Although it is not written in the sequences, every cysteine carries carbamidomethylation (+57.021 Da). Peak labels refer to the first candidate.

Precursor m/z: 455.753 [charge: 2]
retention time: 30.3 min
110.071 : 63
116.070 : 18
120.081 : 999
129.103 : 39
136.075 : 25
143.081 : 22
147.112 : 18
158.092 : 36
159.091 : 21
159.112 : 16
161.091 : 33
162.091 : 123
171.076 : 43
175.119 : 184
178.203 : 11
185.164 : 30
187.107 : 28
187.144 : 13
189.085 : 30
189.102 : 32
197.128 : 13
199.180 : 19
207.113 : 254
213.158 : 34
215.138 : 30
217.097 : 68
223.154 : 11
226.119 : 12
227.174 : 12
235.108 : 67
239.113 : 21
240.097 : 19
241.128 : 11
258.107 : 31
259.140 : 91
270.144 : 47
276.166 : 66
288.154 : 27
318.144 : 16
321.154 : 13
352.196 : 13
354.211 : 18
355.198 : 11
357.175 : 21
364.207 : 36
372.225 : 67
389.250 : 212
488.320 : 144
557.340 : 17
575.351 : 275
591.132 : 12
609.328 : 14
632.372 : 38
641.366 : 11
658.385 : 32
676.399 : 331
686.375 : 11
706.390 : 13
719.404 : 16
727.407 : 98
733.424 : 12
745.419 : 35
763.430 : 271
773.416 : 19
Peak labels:
ion	m/z
Imm-F	120.081
y1-NH3	158.092
internal-SV-CO	159.112
internal-ST-CO	161.091
internal-ST-H2O	171.076
y1	175.119
internal-VL-CO	185.164
internal-SV	187.107
internal-LT-CO	187.144
internal-ST	189.085
internal-LT-H2O	197.128
a2	207.113
internal-VL	213.158
internal-LT	215.138
b2-H2O	217.097
b2	235.108
y2-NH3	259.140
internal-TSV-H2O	270.144
y2	276.166
internal-TSV	288.154
b3-H2O	318.144
y3-NH3	372.225
y3	389.250
y4	488.320
y5-H2O	557.340
y5	575.351
y6-H2O	658.385
y6	676.399
y7-H2O	745.419
y7	763.430
Likeliest peptide: FSTSVLTR, probability 0.99
Elemental formula: C40H67N11O13
Bonds covered: 7 of 7

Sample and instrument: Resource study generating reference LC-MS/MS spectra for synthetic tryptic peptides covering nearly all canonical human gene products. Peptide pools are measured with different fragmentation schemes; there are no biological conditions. The sample: run type: standard. Fragmented using HCD. No biological sample was used; the peptides were synthesised.